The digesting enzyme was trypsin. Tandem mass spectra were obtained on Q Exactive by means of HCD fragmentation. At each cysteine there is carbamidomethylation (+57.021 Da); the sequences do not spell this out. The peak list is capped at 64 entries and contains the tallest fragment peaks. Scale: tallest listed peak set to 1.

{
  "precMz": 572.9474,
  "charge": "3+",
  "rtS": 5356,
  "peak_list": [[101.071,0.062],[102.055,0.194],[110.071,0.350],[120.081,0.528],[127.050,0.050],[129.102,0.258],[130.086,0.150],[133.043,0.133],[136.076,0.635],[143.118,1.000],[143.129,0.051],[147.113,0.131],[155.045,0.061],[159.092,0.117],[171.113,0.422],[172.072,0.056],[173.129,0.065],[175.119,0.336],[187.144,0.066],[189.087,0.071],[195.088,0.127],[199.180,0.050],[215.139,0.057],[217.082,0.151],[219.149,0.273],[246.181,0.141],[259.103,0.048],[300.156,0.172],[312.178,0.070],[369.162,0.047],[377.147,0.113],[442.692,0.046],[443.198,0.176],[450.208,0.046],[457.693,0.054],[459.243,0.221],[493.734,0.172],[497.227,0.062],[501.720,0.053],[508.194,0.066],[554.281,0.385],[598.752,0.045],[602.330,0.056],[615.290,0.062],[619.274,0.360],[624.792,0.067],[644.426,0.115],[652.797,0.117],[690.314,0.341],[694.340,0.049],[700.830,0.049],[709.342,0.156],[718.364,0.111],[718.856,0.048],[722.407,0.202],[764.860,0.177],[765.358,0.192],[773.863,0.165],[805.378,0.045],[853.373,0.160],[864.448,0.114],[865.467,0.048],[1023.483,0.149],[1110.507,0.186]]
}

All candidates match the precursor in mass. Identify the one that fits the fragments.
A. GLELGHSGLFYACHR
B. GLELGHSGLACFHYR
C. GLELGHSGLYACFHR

C, peptide GLELGHSGLYACFHR.

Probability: 99%
Peak labels:
- 102.055: E immonium
- 110.071: H immonium
- 120.081: F immonium
- 133.043: C(cam) immonium
- 136.076: Y immonium
- 143.118: a2
- 171.113: b2
- 175.119: y1
- 195.088: internal-GH
- 300.156: b3
- 312.178: y2
- 459.243: y3
- 615.290: y10-H2O++
- 619.274: y4
- 652.797: y11++
- 690.314: y5
- 694.340: b7
- 700.830: y12-NH3++
- 709.342: y12++
- 764.860: y13-H2O++
- 765.358: y13-NH3++
- 773.863: y13++
- 853.373: y6
- 864.448: b9
- 1023.483: y8
- 1110.507: y9